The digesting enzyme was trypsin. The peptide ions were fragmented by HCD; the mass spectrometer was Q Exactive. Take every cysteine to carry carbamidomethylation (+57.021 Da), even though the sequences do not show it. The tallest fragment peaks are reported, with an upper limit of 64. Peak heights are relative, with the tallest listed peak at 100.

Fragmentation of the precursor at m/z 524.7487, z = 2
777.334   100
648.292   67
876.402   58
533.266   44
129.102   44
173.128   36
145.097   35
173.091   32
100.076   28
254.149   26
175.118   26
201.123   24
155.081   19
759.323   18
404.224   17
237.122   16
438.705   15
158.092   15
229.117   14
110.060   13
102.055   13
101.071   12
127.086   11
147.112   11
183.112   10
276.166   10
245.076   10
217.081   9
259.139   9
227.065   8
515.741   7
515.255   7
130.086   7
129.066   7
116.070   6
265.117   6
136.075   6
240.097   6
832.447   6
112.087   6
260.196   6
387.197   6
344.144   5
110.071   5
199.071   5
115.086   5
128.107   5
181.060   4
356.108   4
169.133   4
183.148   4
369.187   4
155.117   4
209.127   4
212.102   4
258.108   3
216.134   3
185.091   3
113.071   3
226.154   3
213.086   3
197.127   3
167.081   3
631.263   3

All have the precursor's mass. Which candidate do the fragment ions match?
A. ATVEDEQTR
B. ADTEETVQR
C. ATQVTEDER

A, i.e. ATVEDEQTR. Matched b and y fragment ions: 9 for A, 1 for B and 4 for C.

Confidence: firm
Fragment matches:
mz,ion
101.071,immonium Q
102.055,immonium E
112.087,immonium R-NH3
145.097,a2
155.081,b2-H2O
158.092,y1-NH3
173.091,b2
173.128,internal-TV-CO
175.118,y1
183.112,internal-TV-H2O
201.123,internal-TV
217.081,internal-ED-CO
227.065,internal-ED-H2O
229.117,internal-VE
240.097,internal-EQ-H2O
245.076,internal-ED
254.149,b3-H2O
258.108,internal-EQ
259.139,y2-NH3
276.166,y2
344.144,internal-VED
387.197,y3-NH3
404.224,y3
438.705,y7(2+)
515.255,y4-H2O
515.741,p-H2O(2+)
533.266,y4
631.263,y5-NH3
648.292,y5
759.323,y6-H2O
777.334,y6
876.402,y7